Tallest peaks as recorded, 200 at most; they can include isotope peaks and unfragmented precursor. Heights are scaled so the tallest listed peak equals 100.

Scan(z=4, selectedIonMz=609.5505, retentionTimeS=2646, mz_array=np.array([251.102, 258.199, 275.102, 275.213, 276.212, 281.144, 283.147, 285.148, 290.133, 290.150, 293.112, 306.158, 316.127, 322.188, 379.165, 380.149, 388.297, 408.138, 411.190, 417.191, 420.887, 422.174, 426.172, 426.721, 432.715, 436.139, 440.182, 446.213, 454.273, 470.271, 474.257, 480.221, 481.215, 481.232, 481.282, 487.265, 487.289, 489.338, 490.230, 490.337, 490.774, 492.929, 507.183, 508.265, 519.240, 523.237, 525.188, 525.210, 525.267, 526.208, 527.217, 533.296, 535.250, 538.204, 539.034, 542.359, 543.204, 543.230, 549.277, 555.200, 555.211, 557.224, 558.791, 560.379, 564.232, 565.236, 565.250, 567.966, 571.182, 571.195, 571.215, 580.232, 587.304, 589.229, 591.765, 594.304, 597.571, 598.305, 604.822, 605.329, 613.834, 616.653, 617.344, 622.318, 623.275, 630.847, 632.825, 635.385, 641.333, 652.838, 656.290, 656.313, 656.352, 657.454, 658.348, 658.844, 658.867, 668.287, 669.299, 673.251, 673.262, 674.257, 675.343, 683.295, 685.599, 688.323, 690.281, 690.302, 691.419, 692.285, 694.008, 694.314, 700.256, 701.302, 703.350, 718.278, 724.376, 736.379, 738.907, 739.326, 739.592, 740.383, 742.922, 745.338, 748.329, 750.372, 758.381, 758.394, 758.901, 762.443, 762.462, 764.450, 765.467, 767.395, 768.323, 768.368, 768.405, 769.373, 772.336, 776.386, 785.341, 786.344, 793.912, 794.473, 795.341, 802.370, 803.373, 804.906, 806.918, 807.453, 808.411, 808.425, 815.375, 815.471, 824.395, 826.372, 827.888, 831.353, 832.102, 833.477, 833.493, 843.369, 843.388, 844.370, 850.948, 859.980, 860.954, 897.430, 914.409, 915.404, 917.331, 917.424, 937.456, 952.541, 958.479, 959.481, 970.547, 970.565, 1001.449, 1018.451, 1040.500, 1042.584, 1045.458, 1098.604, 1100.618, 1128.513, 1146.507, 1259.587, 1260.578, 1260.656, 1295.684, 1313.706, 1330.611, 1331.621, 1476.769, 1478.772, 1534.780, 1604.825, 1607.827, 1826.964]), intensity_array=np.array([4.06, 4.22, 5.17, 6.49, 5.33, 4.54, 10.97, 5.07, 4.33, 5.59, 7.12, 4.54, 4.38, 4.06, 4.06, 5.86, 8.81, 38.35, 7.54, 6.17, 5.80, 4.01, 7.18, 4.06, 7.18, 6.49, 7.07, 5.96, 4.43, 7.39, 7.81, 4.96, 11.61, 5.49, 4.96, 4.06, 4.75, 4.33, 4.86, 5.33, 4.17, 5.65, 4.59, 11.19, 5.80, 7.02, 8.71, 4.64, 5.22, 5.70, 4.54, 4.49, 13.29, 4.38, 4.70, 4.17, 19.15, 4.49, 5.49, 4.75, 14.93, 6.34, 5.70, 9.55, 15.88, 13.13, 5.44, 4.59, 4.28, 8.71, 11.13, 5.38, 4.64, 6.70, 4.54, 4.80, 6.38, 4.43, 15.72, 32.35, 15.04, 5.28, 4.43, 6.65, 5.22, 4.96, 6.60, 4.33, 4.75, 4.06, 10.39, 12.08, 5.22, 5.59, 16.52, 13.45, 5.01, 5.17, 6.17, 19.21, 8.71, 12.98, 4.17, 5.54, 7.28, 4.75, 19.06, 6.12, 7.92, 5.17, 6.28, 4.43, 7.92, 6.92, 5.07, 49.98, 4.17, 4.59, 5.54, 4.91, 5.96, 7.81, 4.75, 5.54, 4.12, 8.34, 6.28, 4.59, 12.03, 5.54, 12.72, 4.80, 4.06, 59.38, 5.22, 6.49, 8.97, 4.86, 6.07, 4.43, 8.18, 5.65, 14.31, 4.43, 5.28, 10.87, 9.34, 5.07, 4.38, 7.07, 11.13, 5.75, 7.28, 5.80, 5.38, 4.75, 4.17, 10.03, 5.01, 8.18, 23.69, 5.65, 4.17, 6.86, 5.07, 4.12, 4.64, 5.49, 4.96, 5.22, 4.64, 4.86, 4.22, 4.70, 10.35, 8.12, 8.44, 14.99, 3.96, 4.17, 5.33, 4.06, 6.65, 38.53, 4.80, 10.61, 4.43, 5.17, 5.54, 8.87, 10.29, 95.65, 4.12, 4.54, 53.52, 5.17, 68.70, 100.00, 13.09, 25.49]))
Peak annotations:
y2+ 275.213
y3+ 388.297
y4+ 489.338
y5+ 560.379
y6+ 691.419
y7+ 762.462
y8+ 833.493
y9+ 970.547
y11+ 1098.604
y12++ 613.834
y13+ 1313.706
y14+ 1476.769
y14+++ 492.929
y15++ 767.395
y16+ 1604.825
y18+++ 622.318
b3+ 408.138
b4+ 571.195
b5+ 718.278
b6+ 831.353
y5-H2O+ 542.359
y8-H2O+ 815.471
y9-H2O+ 952.541
y12-H2O++ 604.822
y12-NH3++ 605.329
y13-H2O+ 1295.684
y15-H2O++ 758.381
y16-H2O++ 793.912
y17-NH3++ 850.948
b5-H2O+ 700.256
a2+ 251.102
a3+ 380.149
a5+ 690.281
internal-EY-H2O 275.102
internal-EY 293.112
internal-YSQ 379.165
internal-EYF-H2O 422.174
internal-EYF 440.182
internal-DEYF 555.211
Top candidate: YDEYFLAGYSQGAHAAMATLKK
Match confidence: 0.99
Lower-ranked matches: none in contention
PTMs: none
Elemental formula: C111H163N27O33S
Precursor mass error: +4.2 ppm
Share of listed intensity explained: 40%
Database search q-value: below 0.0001
Precursor neutral mass: 2434.173 Da
Residues the ladder does not order: Y1-E3, G12-A13

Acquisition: Species: Chryseobacterium nematophagum. Overnight culture supernatants were filtered and proteins precipitated with TCA, then digested with trypsin by FASP. Peptides were run by nanoLC on a C18 Aurora column coupled to a timsTOF HT in DDA-PASEF mode. The sample: material: culture supernatant (secreted proteins); genotype: wild type; time: overnight culture; extract: TCA precipitation. The protease here was trypsin. The mass spectrometer used for acquisition was timsTOF HT.